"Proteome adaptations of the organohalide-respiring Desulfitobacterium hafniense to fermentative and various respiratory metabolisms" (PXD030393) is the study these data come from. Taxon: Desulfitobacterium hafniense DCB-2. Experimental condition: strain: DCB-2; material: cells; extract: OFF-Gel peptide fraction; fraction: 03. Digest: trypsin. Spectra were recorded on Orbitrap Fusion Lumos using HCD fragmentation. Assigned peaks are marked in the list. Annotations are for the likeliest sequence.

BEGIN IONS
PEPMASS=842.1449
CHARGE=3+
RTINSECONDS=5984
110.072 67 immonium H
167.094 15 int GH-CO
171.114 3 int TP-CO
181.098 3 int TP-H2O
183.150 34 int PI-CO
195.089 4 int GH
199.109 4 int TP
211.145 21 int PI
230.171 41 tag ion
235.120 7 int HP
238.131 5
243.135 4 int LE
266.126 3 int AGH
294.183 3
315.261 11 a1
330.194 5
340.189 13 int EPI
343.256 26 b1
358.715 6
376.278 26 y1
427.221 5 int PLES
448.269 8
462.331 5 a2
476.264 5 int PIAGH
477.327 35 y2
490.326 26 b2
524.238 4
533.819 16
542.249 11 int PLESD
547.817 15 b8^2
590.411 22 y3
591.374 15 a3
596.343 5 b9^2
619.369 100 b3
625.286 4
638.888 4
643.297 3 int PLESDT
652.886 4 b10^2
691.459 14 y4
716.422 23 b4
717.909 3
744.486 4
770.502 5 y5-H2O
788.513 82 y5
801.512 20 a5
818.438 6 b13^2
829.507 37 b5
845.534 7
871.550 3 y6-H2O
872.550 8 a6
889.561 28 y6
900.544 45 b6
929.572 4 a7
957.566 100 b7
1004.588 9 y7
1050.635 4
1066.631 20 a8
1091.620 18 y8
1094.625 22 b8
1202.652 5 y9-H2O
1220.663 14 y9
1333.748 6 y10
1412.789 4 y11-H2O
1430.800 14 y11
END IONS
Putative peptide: (tmt)-LFEPIAGHPLESDTPTLTK(tmt) (confidence 99%)
Precursor error: +5.5 ppm
Explained intensity: 93%
Backbone bonds with an ion: 18 of 18
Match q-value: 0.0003